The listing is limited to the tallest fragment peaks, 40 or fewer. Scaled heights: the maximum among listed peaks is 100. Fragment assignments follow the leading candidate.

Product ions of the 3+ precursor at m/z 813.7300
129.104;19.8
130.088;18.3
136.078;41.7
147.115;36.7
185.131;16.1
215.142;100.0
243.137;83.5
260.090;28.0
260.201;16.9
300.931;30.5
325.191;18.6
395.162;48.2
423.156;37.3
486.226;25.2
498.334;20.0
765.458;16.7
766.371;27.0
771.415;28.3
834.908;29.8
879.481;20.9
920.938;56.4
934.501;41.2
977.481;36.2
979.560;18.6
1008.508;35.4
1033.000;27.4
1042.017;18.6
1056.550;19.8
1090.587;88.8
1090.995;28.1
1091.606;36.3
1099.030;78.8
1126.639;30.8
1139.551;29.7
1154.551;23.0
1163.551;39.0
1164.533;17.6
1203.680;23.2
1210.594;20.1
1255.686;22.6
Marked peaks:
  147.115 y1
  260.201 y2
  771.415 y6
  1056.550 y9
  920.938 y16++
  977.481 y17++
  1099.030 y19++
  1163.551 y20++
  243.137 b2
  486.226 b4
  129.104 y1-H2O
  130.088 y1-NH3
  1033.000 y18-NH3++
  1154.551 y20-H2O++
  215.142 a2
  185.131 LA internal
  136.078 Imm-Y
Possible identities: {"IEDQLGDLAVYQGLDSFYNLK with a calcium ion in place of two protons (+37.947 Da); the site is not settled": 0.40}
Measured neutral mass: 2438.168 Da

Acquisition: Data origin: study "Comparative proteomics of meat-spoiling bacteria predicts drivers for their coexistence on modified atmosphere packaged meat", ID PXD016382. Recorded for this sample: material: bacterial cells; medium: meat simulation medium; time: exponential growth phase. The enzyme used for digestion was trypsin. Recorded with HCD fragmentation (instrument: Q Exactive HF-X).